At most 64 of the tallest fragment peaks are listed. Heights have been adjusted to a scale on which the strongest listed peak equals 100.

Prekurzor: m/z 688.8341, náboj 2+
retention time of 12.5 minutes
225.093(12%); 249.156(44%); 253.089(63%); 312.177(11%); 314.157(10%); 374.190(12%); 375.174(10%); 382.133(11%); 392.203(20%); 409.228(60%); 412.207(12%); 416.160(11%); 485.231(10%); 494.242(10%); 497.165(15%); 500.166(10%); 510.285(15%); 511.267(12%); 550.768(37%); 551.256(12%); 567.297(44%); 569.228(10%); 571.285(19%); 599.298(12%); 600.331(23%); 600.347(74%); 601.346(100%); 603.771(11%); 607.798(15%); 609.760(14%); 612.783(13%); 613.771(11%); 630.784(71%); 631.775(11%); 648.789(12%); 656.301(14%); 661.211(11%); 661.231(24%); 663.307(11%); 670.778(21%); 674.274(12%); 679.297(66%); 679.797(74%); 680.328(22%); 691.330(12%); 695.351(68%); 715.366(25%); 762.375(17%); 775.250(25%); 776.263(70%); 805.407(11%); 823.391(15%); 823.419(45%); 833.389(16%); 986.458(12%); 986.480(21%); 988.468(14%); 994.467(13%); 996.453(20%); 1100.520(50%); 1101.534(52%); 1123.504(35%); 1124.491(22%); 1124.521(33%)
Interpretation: YINYQQGTPHR, high, 99%
Modifications: none; Formula: C61H89N19O18; Theoretical neutral mass: 1375.6633 Da; Bonds covered: 8 of 10; From protein: Latexin (LXN, Q9BS40); Measured neutral mass: 1375.654 Da; Termini: one end was not made by the enzyme; Stretches of unproven order: Y1-I2, H10-R11
Peak identities: a2 at 249.156, y2 at 312.177, y3-NH3 at 392.203, y3 at 409.228, y7(2+) at 412.207, y8-NH3(2+) at 485.231, y4 at 510.285, y9(2+) at 550.768, y5 at 567.297, p-NH3(2+) at 680.328, y6 at 695.351, y7-H2O at 805.407, y7 at 823.419, y8 at 986.480, y9 at 1100.520

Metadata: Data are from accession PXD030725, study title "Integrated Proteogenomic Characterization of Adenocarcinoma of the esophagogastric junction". Organism(s): Homo sapiens. Proteomic and phosphoproteomic profiling of esophagogastric junction adenocarcinoma tumors and paired normal adjacent tissues from patients. The design supports tumor versus normal adjacent tissue comparisons and comparison of proteomic subtypes among tumors. Sample details: material: esophagogastric junction tissue. The protease here was trypsin. The mass spectrometer was autoflex.